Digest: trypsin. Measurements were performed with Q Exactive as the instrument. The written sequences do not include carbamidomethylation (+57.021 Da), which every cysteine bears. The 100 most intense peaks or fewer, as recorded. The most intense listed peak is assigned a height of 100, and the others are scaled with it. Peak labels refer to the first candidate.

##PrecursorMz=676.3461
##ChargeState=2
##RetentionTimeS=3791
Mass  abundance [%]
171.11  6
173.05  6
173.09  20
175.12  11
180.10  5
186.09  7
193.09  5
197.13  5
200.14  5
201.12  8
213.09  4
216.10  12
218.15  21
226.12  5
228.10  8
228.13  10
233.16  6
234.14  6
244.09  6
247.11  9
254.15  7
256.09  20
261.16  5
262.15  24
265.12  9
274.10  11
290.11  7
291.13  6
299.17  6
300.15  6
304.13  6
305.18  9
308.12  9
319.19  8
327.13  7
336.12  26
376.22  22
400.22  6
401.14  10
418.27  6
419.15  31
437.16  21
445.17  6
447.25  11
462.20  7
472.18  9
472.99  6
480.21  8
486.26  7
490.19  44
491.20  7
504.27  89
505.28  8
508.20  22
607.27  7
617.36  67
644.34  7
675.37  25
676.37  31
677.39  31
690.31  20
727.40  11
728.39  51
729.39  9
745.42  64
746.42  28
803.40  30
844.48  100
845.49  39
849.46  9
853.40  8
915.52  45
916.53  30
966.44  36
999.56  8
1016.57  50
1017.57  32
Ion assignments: none made
Candidate: unassigned